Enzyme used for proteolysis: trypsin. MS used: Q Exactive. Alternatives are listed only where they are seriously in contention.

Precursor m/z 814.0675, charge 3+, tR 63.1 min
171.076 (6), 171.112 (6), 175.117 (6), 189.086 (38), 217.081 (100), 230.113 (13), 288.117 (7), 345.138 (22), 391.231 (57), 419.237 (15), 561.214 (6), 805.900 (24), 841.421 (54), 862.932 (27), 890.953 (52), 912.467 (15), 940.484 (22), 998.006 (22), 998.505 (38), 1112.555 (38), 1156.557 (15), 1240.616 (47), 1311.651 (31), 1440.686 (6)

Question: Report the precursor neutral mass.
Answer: Result 2439.181 Da; calc: (m/z − 1.00728) × 3.

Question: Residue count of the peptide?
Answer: 23 residues in total.

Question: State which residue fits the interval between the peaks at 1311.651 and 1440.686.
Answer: For a gap of 129.035, the match is glutamate (E), with residue mass 129.043.

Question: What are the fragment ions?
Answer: 217.08: b2, 391.23: y3, 841.42: y16²⁺, 890.95: y17²⁺, 1240.62: y11, 189.09: a2, 998.51: y19²⁺ iso1, 1112.56: y9, 1311.65: y12, 805.90: y15²⁺, 998.01: y19²⁺, 940.48: y18²⁺, 345.14: internal DTQ, 230.11: internal TQ, 1440.69: y13, 561.21: b5, 171.11: internal VA

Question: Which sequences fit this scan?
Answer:
#1 TDTQDVVAGLEAGADDYVTKPFK, 99%

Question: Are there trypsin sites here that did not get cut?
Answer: Count: 0.

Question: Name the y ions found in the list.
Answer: y3, y9, y11, y12, y13, y15, y16, y17, y18 and y19.